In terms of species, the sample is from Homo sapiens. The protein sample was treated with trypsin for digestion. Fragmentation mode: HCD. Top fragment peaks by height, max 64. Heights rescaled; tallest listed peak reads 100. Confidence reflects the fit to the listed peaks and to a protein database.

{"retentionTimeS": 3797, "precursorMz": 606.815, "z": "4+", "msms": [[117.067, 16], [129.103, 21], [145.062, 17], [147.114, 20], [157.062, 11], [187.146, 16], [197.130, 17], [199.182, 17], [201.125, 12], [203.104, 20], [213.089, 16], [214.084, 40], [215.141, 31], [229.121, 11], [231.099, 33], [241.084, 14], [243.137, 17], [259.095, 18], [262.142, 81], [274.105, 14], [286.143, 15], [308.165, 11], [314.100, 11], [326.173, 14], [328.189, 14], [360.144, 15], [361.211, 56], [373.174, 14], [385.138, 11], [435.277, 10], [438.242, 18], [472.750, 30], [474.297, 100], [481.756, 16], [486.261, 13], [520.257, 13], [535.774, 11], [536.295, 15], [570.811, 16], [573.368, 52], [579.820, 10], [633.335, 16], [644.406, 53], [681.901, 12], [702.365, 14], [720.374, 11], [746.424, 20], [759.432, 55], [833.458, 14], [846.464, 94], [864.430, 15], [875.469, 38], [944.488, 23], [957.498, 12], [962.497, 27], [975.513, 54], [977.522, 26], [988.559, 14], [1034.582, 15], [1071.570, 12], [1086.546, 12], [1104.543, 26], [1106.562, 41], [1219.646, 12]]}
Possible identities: {"GSSPDVHALLEITEESDAVLVDK": "confident, 99%"}
Molecular formula: C104H170N26O40
Explained intensity: 71%
Backbone bonds with an ion: 15 of 22
Protein match: Caveolae-associated protein 1 (CAVIN1, Q6NZI2)
Measured neutral mass: 2423.231 Da
What each peak is: y4 at 474.30, y8 at 846.46, y2 at 262.14, y3 at 361.21, y7 at 759.43, y9 at 975.51, y6 at 644.41, y5 at 573.37, b11 at 1106.56, b3-H2O at 214.08, internal TE at 231.10, internal IT at 215.14, y10 at 1104.54, b10 at 977.52, y1-H2O at 129.10, y1 at 147.11, internal TE-CO at 203.10, internal EE at 259.10, internal IT-H2O at 197.13, internal LE at 243.14, b2 at 145.06, internal IT-CO at 187.15, a2 at 117.07, internal PD at 213.09, b9 at 864.43, internal DAV at 286.14, internal TEE at 360.14, internal EE-H2O at 241.08, internal LVD at 328.19, internal SDAV at 373.17, internal SDA at 274.11, internal PDVHA at 520.26, y9-H2O at 957.50, y10-H2O at 1086.55, b12 at 1219.65, internal HALL at 435.28